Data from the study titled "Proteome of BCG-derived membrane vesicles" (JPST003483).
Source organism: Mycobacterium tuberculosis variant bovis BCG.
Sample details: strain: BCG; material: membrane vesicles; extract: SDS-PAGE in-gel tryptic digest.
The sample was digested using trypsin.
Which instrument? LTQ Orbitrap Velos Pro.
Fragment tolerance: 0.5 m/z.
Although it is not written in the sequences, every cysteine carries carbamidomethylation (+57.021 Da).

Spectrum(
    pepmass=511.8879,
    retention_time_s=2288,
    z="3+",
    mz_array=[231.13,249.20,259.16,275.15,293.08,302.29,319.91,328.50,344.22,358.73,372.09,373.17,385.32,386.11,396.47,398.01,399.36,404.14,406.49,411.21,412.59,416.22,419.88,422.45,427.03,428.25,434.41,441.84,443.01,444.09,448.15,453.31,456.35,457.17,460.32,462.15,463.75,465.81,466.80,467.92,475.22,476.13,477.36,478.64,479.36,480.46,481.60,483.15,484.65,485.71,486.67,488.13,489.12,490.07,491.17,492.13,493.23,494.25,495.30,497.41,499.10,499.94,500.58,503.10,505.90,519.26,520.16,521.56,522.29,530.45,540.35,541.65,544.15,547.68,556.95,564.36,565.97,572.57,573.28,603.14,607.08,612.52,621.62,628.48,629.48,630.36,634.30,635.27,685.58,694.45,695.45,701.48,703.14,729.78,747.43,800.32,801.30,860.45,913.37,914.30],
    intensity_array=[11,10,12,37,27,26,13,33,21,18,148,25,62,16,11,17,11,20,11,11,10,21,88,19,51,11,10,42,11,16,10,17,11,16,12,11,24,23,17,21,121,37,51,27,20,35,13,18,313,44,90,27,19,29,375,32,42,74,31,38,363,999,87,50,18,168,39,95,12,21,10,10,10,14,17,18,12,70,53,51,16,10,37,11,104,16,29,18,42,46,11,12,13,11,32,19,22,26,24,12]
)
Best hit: EFLM[+15.9949]DLLQAEAGK plus an iron(III) ion in place of three protons (+52.911 Da), site not determined, probability 0.90
Protein: Putative succinate-semialdehyde dehydrogenase [NADP(+)] 2 (gabD2, P9WNX7)
Ions assigned:
- y3, 275.15
- y6(2+), 302.29
- b3-H2O, 372.09
- b3-H2O M+1, 373.17
- y4, 404.14
- y5, 475.22
- y5 M+1, 476.13
- y9(2+), 499.10
- b4-H2O, 519.26
- b4-H2O M+1, 520.16
- y11(2+), 629.48